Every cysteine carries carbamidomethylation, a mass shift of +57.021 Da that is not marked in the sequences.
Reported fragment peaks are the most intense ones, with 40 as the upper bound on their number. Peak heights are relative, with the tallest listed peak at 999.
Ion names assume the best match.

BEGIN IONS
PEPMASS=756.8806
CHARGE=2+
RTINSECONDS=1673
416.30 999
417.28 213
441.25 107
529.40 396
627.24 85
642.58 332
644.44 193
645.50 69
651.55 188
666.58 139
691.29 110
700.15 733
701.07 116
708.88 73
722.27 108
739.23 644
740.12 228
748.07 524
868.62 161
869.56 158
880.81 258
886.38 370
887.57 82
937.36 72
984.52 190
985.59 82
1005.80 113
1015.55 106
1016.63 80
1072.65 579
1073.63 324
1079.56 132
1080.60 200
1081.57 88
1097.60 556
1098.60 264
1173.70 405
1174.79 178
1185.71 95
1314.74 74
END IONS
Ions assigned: y4 at 416.30; y4 isotope at 417.28; b4 at 441.25; y5 at 529.40; b6 at 627.24; y12-H2O++ at 642.58; y6 at 644.44; y6 isotope at 645.50; y12++ at 651.55; y13++ at 700.15; precursor-H2O++ at 748.07; y8-H2O at 868.62; y8 at 886.38; y8 isotope at 887.57; b9 at 984.52; b9 isotope at 985.59; y9 at 1015.55; y9 isotope at 1016.63; y10 at 1072.65; y10 isotope at 1073.63; b10-H2O at 1079.56; b10-NH3 at 1080.60; b10-NH3 isotope at 1081.57; b10 at 1097.60; b10 isotope at 1098.60; y11 at 1173.70; y11 isotope at 1174.79
Possible sequences:
* NPQTGEEIDIPATK, confident
Monoisotopic mass: 1511.7468 Da
Precursor error: -0.1 ppm
Matched intensity: 78%
Bonds covered: 9 of 13
Protein match: SPbeta prophage-derived DNA-binding protein HU 2 (hup2, P68573)
Position in protein: 62-75
Taxon: Bacillus subtilis

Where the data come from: The biological source of the sample is Bacillus subtilis subsp. subtilis str. 168. Experimental condition: strain: 168 trp+; material: cells (intracellular proteins); extract: Arg-C digest; method: LTQ Orbitrap Elite, CID. Fragmentation | CID. Expect fragment mass errors of up to 0.5 m/z.